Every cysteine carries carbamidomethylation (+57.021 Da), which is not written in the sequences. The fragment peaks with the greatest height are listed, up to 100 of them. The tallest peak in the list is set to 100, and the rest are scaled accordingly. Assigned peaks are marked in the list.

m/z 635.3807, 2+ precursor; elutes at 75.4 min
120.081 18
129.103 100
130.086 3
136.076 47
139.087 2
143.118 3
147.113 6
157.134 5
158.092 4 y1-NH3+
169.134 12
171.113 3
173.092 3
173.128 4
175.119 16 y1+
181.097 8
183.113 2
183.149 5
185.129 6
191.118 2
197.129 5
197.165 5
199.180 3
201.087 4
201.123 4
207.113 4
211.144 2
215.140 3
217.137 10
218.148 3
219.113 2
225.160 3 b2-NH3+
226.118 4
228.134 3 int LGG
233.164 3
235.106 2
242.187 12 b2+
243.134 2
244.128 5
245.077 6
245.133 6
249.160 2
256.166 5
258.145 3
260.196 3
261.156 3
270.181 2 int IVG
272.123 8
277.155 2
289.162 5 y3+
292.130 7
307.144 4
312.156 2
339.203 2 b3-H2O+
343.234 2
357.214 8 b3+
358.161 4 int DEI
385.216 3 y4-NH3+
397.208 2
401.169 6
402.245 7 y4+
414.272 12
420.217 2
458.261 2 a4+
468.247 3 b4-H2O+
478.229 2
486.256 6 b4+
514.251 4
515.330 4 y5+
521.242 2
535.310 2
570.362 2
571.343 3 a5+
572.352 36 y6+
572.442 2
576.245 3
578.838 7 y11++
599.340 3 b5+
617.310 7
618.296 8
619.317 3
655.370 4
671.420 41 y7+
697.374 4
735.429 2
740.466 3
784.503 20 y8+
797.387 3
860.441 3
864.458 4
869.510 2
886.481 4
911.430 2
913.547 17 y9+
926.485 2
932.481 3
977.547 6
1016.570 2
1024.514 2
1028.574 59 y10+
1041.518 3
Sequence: LKDEIVGLLGGR
Match probability: 0.99
Modified residues: none
Monoisotopic mass: 1268.7452 Da
Intensity explained: 38%
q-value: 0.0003
Measured neutral mass: 1268.747 Da
Order not fixed by the main ion series: none

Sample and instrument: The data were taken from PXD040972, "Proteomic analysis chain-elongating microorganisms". Recorded for this sample: organism: Clostridium kluyveri-dominated enrichment culture; material: cell pellet; medium: mineral medium. Digestion protease: trypsin. Recorded with HCD fragmentation (instrument: Q Exactive).